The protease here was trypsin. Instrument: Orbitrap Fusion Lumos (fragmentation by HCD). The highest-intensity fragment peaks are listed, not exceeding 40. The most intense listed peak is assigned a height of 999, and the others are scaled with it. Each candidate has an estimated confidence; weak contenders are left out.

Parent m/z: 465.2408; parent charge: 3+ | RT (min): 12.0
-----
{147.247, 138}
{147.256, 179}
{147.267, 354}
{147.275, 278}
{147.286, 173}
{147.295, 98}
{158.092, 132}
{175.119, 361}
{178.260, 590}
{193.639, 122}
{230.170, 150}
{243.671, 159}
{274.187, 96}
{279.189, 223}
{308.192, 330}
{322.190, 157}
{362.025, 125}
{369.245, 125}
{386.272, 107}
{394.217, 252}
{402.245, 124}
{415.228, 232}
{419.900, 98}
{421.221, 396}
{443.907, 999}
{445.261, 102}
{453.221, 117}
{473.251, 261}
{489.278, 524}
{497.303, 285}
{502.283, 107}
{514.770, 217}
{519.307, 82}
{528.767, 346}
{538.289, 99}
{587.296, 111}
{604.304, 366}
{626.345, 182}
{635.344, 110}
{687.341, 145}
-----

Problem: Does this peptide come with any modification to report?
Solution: Yes, a TMT 6/10/11-plex tag on the N-terminus and oxidation on M4.

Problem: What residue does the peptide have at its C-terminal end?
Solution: R (arginine).

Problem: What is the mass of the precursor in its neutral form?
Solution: It is 1392.701 Da, since (m/z − 1.00728) × 3 gives that value.

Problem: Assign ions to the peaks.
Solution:
175.119: y1 +R
274.187: y2 +V
402.245: y3 +Q
489.278: y4 +S
604.304: y5 +D
386.272: b1 +[TMT6plex]-R
193.639: b1^2
322.190: b3^2 +QE
453.221: b5^2 +M[Oxidation]D
158.092: y1-NH3
687.341: y6-CH4SO
497.303: b2-NH3
626.345: b3-NH3
443.907: parent-CH4SO^3
230.170: intact tag

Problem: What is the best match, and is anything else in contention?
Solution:
- [TMT6plex]-RQEM[Oxidation]DSQVR | very strong, 99%

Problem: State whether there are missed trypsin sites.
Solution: The sequence shows 1: after R1.

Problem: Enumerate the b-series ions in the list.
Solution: b1, b3 and b5.

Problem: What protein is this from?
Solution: Huntingtin-interacting protein 1 (I79_007259, G3HA18), residues 1029 to 1037 (not unique: other genes encoding it, 2).

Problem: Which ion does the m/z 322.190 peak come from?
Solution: The annotation at m/z 322.190 is b3^2, which stands for the first 3 residues (RQE), charge 2+.